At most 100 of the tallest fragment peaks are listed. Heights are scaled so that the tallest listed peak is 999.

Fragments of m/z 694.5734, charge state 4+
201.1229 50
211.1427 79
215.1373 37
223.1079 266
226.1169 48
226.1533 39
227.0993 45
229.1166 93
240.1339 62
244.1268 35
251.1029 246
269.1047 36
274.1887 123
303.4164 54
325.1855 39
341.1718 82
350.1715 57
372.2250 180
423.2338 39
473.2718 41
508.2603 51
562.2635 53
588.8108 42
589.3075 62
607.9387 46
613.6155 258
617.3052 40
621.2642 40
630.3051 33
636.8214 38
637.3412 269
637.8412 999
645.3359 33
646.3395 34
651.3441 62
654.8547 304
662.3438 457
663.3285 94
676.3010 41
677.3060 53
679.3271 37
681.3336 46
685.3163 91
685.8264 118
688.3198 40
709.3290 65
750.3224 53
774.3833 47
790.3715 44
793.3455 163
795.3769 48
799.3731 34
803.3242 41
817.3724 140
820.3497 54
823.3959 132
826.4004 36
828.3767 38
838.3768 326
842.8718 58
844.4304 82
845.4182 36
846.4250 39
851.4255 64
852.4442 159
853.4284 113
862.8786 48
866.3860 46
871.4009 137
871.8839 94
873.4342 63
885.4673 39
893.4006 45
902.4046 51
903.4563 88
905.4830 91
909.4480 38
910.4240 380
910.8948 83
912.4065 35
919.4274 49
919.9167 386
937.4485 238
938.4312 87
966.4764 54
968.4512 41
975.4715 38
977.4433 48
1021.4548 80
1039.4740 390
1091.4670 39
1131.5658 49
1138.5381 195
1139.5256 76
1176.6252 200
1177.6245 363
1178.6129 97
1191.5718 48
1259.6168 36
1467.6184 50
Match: KQTM[+15.9949]GFEVPGVSSEEN[+0.9840]GHSFHTPQK
Estimated confidence: 0.75
Measured neutral mass: 2774.264 Da
What each peak is:
372.2250,y3
473.2718,y4
844.4304,y7
793.3455,y14²⁺
842.8718,y15²⁺
871.4009,y16²⁺
919.9167,y17²⁺
613.6155,y17³⁺
562.2635,b5
709.3290,b6
838.3768,b7
937.4485,b8
862.8786,y16-NH3²⁺
240.1339,b2-NH3
645.3359,b6-CH4SO
774.3833,b7-CH4SO
919.4274,b8-H2O
1259.6168,b12-H2O
630.3051,b12-H2O²⁺
681.3336,a6
909.4480,a8
226.1169,GVS-H2O internal
244.1268,GVS internal

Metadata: Sample: Homo sapiens. The peptides come from proteins digested with trypsin. Instrument and fragmentation method: Q Exactive HF, HCD.